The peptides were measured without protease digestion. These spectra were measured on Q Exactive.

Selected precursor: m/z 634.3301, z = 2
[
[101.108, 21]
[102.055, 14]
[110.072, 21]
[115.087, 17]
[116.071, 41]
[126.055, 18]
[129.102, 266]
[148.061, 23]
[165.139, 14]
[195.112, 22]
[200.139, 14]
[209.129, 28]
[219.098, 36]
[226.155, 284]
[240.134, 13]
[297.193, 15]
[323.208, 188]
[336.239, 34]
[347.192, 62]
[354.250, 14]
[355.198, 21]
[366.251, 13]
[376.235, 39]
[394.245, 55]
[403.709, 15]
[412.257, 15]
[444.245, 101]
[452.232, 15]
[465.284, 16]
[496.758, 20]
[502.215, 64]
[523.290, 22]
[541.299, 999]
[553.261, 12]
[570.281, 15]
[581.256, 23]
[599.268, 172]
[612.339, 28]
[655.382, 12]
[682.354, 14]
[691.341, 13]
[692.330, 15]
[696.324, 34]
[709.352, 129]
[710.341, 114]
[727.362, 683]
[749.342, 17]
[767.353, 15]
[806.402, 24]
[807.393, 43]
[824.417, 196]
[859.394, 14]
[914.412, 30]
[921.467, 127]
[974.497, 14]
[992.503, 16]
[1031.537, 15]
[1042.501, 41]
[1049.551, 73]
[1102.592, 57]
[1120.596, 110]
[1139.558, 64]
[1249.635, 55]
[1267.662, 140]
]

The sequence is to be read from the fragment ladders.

For the precursor at m/z 634.3301 in charge state 2+, the neutral mass is 1266.646 Da.

y ladder, read from the C-terminal end, beginning with water plus a proton (19.018):
y1 148.061: +129.043 = E
y2 219.098: +71.037 = A
y3 347.192: +128.094 = K
y4 444.245: +97.053 = P
y5 541.299: +97.054 = P
y(n) 914.412: +373.113 = unidentified residues
y(n) 1042.501: +128.089 = K
y(n) 1139.558: +97.057 = P
Whole peptide (MH+) minus the last y ion: 128.09 = K

Series: b; read from: N-terminus; start: a proton (1.007):
b2 226.155: +225.148 = a gap that fits K + P (order open)
b3 354.250: +128.095 = K
b5 612.339: +258.089 = maybe E + E
b6 727.362: +115.023 = D
b7 824.417: +97.055 = P
b8 921.467: +97.050 = P
b10 1120.596: +199.129 = a gap that fits A + K (order open)
Delta mass, final b ion to full peptide (MH+ minus water): 129.05 = E

These singly charged ions give only part of the sequence: KPK(258.089 Da)DPPKAE.

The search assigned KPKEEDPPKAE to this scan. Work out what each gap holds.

258.089 = EE (calculated 258.085)
Whole peptide: calculated 1266.646 Da, measured 1266.646.

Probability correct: 99%
Peak identities: 541.299: y5, 727.362: b6, 226.155: b2, 824.417: b7, 323.208: int PPK, 599.268: int PKEED, 709.352: b6-H2O, 921.467: b8, 710.341: b6-NH3, 1120.596: b10, 444.245: y4, 502.215: int KEED, 1139.558: y10, 347.192: y3, 1102.592: b10-H2O, 394.245: int PPKA, 807.393: b7-NH3, 1042.501: y9, 219.098: y2, 336.239: b3-H2O, 696.324: int PKEEDP, 914.412: y8, 612.339: b5, 209.129: b2-NH3, 806.402: b7-H2O, 148.061: y1, 195.112: int PP, 523.290: y5-H2O, 355.198: int PKE, 101.108: a1, 465.284: b4-H2O, 570.281: y10^2, 452.232: b8-H2O^2, 403.709: b7-H2O^2, 297.193: int PKA, 767.353: y7-H2O, 200.139: int KA, 102.055: imm. E, 354.250: b3